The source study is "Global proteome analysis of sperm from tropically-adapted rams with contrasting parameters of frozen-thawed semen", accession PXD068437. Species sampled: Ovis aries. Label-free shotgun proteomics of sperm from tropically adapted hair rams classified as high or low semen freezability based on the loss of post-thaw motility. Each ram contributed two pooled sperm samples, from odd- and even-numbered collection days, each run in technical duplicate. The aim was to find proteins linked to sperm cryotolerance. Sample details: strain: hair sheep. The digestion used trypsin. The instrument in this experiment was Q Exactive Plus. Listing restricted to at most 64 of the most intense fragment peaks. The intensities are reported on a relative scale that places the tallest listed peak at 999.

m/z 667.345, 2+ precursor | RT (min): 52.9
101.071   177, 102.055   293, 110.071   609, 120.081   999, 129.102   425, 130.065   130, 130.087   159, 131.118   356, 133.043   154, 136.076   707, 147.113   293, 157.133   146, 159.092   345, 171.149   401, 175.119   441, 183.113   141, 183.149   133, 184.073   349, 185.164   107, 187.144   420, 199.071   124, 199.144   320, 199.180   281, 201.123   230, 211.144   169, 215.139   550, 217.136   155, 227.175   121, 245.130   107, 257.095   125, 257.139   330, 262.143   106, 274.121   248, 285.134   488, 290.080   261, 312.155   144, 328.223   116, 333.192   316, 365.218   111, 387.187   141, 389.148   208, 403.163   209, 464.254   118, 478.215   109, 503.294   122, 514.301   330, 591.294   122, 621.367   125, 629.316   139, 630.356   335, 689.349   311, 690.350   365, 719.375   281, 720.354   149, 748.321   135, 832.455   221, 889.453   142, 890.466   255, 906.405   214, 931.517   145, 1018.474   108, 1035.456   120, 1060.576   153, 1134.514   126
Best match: IC[Carbamidomethyl]EVISEAVWK
Confidence: 99%
Modifications: carbamidomethylation on C2
Elemental formula: C60H96N14O18S
Explained intensity: 21%
Bonds covered: 7 of 10
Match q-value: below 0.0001
Peak annotations: y1-H2O = 129.102, Imm-W = 159.092, y2 = 333.192, Imm-E = 102.055, y1 = 147.113, y6 = 719.375, b2 = 274.121, y7 = 832.455, b3 = 403.163, y1-NH3 = 130.087, Imm-C(cam) = 133.043, y9 = 1060.576, y8 = 931.517, y4 = 503.294